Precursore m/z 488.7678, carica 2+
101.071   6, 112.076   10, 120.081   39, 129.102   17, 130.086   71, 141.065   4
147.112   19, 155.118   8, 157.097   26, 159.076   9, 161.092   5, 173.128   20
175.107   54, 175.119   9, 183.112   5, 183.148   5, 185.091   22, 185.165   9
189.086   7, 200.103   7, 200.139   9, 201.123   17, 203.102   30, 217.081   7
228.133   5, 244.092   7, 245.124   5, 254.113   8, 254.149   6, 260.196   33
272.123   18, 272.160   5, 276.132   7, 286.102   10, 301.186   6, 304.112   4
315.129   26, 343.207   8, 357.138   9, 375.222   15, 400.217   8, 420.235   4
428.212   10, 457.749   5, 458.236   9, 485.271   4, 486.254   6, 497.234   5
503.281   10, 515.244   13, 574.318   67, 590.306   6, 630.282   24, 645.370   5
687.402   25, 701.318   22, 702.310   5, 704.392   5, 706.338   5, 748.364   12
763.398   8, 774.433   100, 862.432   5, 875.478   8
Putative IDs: {"TTSIAQDIK": "very high, 99%"}
Modified residues: none
Molecular formula: C41H73N11O16
Theoretical neutral mass: 975.5237 Da
Mass error: -2.7 ppm
Intensity explained: 66%
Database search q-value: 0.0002
Source protein: Bcr/CflA family efflux transporter (VC_2761, Q9KNH8)
Location: 198-206
Protein's organism: Vibrio cholerae
Order taken from the database: none
Annotation: [(101.07, "immonium Q"), (129.10, "y1-H2O"), (130.09, "y1-NH3"), (147.11, "y1"), (161.09, "int. TS-CO"), (173.13, "int. SI-CO"), (175.11, "a2"), (183.11, "int. SI-H2O"), (185.09, "b2-H2O"), (189.09, "int. TS"), (200.10, "int. AQ"), (201.12, "int. SI"), (203.10, "b2"), (244.09, "int. QD"), (254.15, "int. SIA-H2O"), (260.20, "y2"), (272.12, "b3-H2O"), (272.16, "int. SIA"), (315.13, "int. AQD"), (375.22, "y3"), (400.22, "int. SIAQ"), (428.21, "int. IAQD"), (485.27, "y4-H2O"), (486.25, "y4-NH3"), (503.28, "y4"), (574.32, "y5"), (687.40, "y6"), (774.43, "y7"), (875.48, "y8")]

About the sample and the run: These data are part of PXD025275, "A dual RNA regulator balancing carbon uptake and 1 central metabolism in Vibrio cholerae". Origin (species): Vibrio cholerae O1 biovar El Tor str. N16961. Recorded for this sample: material: cell lysate immunoprecipitate; genotype: wild type with SPA-tagged vcdP over-expression plasmid; treatment: anti-FLAG pull-down; medium: LB; time: mid-log phase. Digestion enzyme: trypsin. The peptide ions were fragmented by HCD; the mass spectrometer was Q Exactive Plus.